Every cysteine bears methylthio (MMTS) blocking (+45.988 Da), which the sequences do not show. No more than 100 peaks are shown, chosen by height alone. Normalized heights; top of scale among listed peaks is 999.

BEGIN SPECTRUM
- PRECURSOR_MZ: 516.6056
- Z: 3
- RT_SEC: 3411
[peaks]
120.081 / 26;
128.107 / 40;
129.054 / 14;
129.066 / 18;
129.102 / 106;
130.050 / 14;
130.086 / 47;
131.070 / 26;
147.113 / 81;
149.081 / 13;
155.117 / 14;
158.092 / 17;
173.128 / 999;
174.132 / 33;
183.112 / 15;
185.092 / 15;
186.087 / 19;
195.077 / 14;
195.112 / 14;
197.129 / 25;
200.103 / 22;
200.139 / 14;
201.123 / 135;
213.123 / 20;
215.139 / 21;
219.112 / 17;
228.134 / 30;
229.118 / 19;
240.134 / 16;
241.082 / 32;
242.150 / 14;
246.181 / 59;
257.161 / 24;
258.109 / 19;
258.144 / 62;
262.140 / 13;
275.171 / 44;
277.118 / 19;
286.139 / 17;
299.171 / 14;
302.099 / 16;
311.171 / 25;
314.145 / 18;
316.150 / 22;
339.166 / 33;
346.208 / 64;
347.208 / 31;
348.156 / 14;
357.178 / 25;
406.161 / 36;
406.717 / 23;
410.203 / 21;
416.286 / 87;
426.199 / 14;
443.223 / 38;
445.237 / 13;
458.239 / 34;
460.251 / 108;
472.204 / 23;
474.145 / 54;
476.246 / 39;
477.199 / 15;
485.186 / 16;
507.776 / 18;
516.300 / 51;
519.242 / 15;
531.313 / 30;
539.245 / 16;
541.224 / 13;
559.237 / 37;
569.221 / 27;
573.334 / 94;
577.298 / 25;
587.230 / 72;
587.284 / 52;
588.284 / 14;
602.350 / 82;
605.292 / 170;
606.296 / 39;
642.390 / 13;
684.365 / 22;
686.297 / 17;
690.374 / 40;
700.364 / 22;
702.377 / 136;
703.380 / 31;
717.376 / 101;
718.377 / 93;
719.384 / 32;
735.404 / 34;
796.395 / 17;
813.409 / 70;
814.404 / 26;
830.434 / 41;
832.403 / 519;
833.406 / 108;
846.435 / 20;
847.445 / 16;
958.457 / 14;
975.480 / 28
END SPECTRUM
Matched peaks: 120.081: Imm-F; 129.102: y1-H2O+; 130.086: y1-NH3+; 147.113: y1+; 183.112: b2-NH3+; 200.139: b2+; 257.161: y2-H2O+; 258.144: y2-NH3+; 275.171: y2+; 299.171: int INA; 314.145: int NAQ; 339.166: int EIN-H2O; 346.208: y3+; 347.208: y3+ M+1; 348.156: int AFE; 357.178: int EIN; 406.161: int FEE; 406.717: y7-H2O++; 443.223: y4-NH3+; 458.239: b4-H2O+; 460.251: y4+; 476.246: b4+; 477.199: int AFEE; 519.242: int FEEL; 573.334: y5+; 577.298: a5+; 587.284: b5-H2O+; 588.284: b5-H2O+ M+1; 605.292: b5+; 606.296: b5+ M+1; 684.365: y6-H2O+; 700.364: b6-H2O+; 702.377: y6+; 703.380: y6+ M+1; 813.409: y7-NH3+; 830.434: y7+; 846.435: b7+; 847.445: b7+ M+1; 958.457: b8-NH3+; 975.480: b8+
Assignment: KAFEELQEINAQK (almost certain, 99%)
Error: -2.7 ppm
Intensity explained: 34%
Cleavages seen: 10 of 12
Order not fixed by the main ion series: K1-A2, F3-E4
Likely interfering peptide: SIDDADGLVK (2+, m/z 516.76): 201.123: b2+; 246.181: y2+; 316.150: b3+; 416.286: y4+; 531.313: y5+; 602.350: y6+; 717.376: y7+; 832.403: y8+

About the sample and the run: The sample was taken from Marchantia polymorpha. Digestion protease: trypsin. Precursors were fragmented using HCD; instrument: Orbitrap Exploris 480.